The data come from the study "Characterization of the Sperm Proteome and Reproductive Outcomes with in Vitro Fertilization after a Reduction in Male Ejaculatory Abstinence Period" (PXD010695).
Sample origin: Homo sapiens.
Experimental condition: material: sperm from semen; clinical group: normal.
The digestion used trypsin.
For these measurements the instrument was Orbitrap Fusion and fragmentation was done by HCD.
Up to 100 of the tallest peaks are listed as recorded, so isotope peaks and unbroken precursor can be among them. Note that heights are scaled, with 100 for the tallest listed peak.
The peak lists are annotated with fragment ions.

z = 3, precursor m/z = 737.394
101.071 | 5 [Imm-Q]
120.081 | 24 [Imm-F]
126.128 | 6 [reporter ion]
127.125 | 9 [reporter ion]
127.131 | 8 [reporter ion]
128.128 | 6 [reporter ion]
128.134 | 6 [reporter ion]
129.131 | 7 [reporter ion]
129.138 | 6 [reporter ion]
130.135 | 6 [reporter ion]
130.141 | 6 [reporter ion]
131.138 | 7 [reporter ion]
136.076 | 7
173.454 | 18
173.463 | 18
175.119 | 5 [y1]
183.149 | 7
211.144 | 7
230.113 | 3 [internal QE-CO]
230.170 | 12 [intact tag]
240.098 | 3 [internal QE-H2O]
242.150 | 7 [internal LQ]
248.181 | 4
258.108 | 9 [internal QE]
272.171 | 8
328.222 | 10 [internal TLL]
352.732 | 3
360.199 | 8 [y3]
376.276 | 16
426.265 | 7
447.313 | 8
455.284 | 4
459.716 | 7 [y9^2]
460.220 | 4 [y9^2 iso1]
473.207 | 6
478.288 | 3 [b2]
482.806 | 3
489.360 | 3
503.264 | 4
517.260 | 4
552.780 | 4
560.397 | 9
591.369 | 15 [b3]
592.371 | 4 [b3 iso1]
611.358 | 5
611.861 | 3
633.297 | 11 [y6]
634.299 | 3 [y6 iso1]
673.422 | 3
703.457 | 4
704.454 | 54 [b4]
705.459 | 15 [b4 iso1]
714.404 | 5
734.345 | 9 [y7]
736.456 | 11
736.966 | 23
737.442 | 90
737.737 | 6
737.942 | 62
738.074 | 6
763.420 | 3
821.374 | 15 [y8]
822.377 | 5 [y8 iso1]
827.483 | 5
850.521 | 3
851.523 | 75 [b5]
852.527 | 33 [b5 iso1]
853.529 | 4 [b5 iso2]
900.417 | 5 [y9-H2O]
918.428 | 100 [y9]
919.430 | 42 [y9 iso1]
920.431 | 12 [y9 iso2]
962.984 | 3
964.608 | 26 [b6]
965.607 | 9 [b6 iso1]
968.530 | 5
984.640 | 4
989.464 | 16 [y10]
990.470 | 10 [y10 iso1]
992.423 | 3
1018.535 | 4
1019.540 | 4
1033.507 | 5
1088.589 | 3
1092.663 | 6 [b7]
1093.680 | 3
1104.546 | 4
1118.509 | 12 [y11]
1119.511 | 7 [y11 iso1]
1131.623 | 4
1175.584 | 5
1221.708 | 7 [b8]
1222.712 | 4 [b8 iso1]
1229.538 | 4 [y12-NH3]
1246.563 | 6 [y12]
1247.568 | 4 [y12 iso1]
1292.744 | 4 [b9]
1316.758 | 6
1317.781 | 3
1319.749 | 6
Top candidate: [+229.1629]-FTLLFLQEAPSTGSEGQR
Estimated confidence: 99%
Other candidates: none
Backbone bonds with an ion: 13 of 17
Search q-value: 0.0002
Source protein: NADPH-dependent diflavin oxidoreductase 1 (NDOR1, Q9UHB4)
Protein positions: 176-193
Species: Homo sapiens
Precursor neutral mass: 2209.160 Da